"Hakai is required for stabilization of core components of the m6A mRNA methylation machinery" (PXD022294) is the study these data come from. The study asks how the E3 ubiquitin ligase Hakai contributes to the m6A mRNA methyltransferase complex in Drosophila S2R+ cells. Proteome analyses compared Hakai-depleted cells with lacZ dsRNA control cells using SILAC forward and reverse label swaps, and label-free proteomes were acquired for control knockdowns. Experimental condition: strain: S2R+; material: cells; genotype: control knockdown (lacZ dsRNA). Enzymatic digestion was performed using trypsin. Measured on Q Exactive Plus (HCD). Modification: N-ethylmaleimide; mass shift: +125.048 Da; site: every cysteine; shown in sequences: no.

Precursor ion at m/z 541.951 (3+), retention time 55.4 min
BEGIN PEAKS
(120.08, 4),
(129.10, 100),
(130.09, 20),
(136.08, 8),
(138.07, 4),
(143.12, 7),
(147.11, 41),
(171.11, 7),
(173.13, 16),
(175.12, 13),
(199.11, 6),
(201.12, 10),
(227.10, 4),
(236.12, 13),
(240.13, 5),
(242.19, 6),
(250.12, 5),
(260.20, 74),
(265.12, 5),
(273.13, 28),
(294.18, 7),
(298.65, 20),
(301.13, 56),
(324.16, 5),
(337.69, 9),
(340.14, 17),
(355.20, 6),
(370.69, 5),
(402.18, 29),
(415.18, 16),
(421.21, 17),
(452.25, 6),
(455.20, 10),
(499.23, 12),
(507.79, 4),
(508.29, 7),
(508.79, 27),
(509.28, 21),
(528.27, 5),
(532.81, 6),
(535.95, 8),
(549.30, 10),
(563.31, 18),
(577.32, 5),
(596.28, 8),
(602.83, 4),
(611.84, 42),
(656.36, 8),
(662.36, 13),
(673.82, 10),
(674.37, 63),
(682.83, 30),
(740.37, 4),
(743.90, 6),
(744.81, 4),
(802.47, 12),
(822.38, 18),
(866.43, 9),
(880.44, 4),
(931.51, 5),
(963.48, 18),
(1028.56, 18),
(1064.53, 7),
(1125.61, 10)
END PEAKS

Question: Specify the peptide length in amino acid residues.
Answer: Its length is 14 residues.

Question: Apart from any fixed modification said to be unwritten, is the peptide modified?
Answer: No, none.

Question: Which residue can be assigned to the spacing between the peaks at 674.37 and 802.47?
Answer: The gap comes to 128.10. The residue that fits is lysine (K), residue mass 128.09.

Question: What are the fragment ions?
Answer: y1 +K at 147.11; y2 +L at 260.20; y5 +TTD at 577.32; y6 +P at 674.37; y6(2+) at 337.69; y7 +K at 802.47; y8 +E at 931.51; y9 +P at 1028.56; y10 +P at 1125.61; y10(2+) at 563.31; y11(2+) +P at 611.84; y12(2+) +T at 662.36; y13(2+) +Y at 743.90; b2 +HY at 301.13; b3 +T at 402.18; b4 +P at 499.23; b4(2+) at 250.12; b5 +P at 596.28; b5(2+) at 298.65; b7 +PE at 822.38; b12(2+) at 682.83; y1-H2O at 129.10; y1-NH3 at 130.09; y2-H2O at 242.19; y6-H2O at 656.36; y11-H2O(2+) at 602.83; b12-H2O(2+) at 673.82; a2 at 273.13; p-H2O(3+) at 535.95; internal TP-CO at 171.11; internal TP at 199.11; internal PE at 227.10; internal YT at 265.12; internal PPE at 324.16; internal PEK at 355.20; internal PTTD at 415.18; internal PPPE at 421.21; internal PPEK at 452.25; internal PTTDL at 528.27; internal PPPEK at 549.30; imm. Y at 136.08

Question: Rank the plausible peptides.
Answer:
- HYTPPPEKPTTDLK - 0.99

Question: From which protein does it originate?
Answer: Chromodomain-helicase-DNA-binding protein Mi-2 homolog (Mi-2, O97159), residues 700 to 713; number of other genes with the same peptide: 1.